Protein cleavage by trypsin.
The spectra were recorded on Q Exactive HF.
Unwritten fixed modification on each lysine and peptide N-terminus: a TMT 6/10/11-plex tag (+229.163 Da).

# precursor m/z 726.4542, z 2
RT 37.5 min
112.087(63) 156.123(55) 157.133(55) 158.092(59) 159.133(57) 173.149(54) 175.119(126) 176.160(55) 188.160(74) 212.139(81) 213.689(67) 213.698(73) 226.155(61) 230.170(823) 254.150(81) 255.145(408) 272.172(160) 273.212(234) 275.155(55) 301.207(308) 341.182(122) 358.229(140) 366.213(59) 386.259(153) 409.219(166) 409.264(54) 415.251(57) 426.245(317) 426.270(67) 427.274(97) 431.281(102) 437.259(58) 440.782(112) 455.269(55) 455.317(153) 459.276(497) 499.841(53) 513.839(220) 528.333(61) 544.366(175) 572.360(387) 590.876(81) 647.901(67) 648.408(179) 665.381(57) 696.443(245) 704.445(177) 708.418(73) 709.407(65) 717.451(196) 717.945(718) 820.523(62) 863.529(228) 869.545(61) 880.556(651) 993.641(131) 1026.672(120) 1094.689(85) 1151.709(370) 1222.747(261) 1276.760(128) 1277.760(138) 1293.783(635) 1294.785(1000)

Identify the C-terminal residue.
That is arginine (R).

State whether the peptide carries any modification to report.
No reportable modification.

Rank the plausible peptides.
AGTIPKPGPR, 99%

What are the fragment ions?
{"immonium R-17": 112.087, "y1-17": 158.092, "y1": 175.119, "whole tag": 230.170, "y2-17": 255.145, "y2": 272.172, "a1": 273.212, "b1": 301.207, "b2": 358.229, "y4-17": 409.219, "y4": 426.245, "a3": 431.281, "y6^2": 440.782, "internal PK": 455.317, "b3": 459.276, "b6^2": 513.839, "a4": 544.366, "b4": 572.360, "b8^2": 590.876, "prec-18^2": 717.451, "prec-17^2": 717.945, "y6-17": 863.529, "y6": 880.556, "y7": 993.641, "b6": 1026.672, "y8": 1094.689, "y9": 1151.709}

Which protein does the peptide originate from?
NADH dehydrogenase [ubiquinone] flavoprotein 2, mitochondrial (NDUFV2, A0A9L0RXB1), residues 225 to 234.

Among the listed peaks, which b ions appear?
b1, b2, b3, b4, b6 and b8.